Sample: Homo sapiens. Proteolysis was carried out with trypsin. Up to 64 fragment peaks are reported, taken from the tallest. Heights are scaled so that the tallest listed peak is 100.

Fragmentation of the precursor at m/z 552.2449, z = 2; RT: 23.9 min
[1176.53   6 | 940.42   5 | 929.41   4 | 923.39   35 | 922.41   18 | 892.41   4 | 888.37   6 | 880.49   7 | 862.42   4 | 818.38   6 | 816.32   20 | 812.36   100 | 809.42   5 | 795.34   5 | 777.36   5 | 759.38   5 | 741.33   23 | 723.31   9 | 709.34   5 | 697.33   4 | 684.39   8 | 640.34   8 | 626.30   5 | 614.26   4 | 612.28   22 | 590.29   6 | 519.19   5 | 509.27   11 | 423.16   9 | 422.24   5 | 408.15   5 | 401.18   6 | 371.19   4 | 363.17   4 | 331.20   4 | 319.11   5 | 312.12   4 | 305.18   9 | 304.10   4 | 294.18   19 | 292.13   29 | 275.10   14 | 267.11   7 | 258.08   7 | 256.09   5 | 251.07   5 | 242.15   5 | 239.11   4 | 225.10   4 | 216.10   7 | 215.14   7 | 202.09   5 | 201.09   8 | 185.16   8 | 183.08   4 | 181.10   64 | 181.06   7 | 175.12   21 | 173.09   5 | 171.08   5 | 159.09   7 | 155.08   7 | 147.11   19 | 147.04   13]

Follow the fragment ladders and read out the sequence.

In neutral form, the 2+ precursor at m/z 552.2449 has a mass of 1102.475 Da.

y series, C-terminal end first, starting from the mass of water plus a proton (19.018):
y1 147.11: +128.09 = K
y2 294.18: +147.07 = F
y3 422.24: +128.06 = Q
y4 509.27: +87.03 = S
y5 612.28: +103.01 = C
y6 741.33: +129.05 = E
y7 812.36: +71.03 = A
y8 940.42: +128.06 = Q
From the last y ion up to MH+: 163.06 = Y

From a start of one proton (1.007), the b ions read from the N-terminal end:
b2 292.13: +291.12 = possibly Q + Y
b3 363.17: +71.04 = A

Matched peptide: YQAECSQFK. Calculated mass: 1102.475 Da.

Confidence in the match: very strong
Ions assigned: {"812.36": "y7+", "923.39": "y8-NH3+", "292.13": "b2+", "741.33": "y6+", "612.28": "y5+", "147.11": "y1+", "294.18": "y2+", "922.41": "y8-H2O+", "275.10": "b2-NH3+", "509.27": "y4+", "723.31": "y6-H2O+", "201.09": "int AE", "216.10": "int SQ", "319.11": "int CSQ", "940.42": "y8+", "422.24": "y3+", "173.09": "int AE-CO", "795.34": "y7-NH3+", "304.10": "int AEC", "183.08": "int AE-H2O", "363.17": "b3+"}